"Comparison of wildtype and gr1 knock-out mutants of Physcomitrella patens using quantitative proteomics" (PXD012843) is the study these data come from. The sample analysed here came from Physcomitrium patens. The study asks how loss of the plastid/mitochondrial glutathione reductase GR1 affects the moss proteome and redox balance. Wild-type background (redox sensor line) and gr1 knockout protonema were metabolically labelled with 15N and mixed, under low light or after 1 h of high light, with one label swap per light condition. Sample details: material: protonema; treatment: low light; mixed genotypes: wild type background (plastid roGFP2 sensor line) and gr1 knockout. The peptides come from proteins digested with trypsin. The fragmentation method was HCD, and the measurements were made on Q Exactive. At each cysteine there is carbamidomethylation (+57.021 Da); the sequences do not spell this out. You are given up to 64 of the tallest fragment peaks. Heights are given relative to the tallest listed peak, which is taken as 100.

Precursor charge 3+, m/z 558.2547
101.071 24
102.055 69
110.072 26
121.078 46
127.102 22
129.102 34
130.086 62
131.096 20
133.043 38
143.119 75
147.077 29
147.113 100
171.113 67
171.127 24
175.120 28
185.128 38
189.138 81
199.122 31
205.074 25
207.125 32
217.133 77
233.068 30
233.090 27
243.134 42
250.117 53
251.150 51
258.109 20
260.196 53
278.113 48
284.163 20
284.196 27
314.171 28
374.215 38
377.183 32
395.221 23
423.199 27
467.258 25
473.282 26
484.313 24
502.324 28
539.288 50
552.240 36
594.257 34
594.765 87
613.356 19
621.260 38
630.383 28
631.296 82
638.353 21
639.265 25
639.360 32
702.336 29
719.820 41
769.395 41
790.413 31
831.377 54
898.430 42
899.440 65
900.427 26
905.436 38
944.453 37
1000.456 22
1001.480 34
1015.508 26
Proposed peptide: LHGDESEDCQELLK
P(correct): 99%
Calculated monoisotopic mass: 1671.7410 Da
Error: +0.7 ppm
Explained intensity: 30%
Bond coverage: 10 of 13
Source protein: Thioredoxin domain-containing protein (LOC112290498, A0A2K1JMR9)
Residues whose order the peaks leave open: L1-H2, G3-D4, E11-L12
Assignments:
101.071 24 immonium Q
102.055 69 immonium E
110.072 26 immonium H
121.078 46 unassigned
127.102 22 unassigned
129.102 34 y1-H2O+
130.086 62 y1-NH3+
131.096 20 unassigned
133.043 38 immonium C(cam)
143.119 75 unassigned
147.077 29 unassigned
147.113 100 y1+
171.113 67 unassigned
171.127 24 unassigned
175.120 28 unassigned
185.128 38 unassigned
189.138 81 unassigned
199.122 31 unassigned
205.074 25 unassigned
207.125 32 unassigned
217.133 77 unassigned
233.068 30 unassigned
233.090 27 unassigned
243.134 42 unassigned
250.117 53 unassigned
251.150 51 b2+
258.109 20 unassigned
260.196 53 y2+
278.113 48 unassigned
284.163 20 unassigned
284.196 27 unassigned
314.171 28 unassigned
374.215 38 unassigned
377.183 32 unassigned
395.221 23 unassigned
423.199 27 b4+
467.258 25 unassigned
473.282 26 unassigned
484.313 24 y4-H2O+
502.324 28 y4+
539.288 50 unassigned
552.240 36 b5+
594.257 34 unassigned
594.765 87 unassigned
613.356 19 y5-NH3+
621.260 38 b6-H2O+
630.383 28 y5+
631.296 82 unassigned
638.353 21 unassigned
639.265 25 b6+
639.360 32 unassigned
702.336 29 unassigned
719.820 41 unassigned
769.395 41 unassigned
790.413 31 y6+
831.377 54 unassigned
898.430 42 unassigned
899.440 65 unassigned
900.427 26 unassigned
905.436 38 y7+
944.453 37 unassigned
1000.456 22 unassigned
1001.480 34 unassigned
1015.508 26 unassigned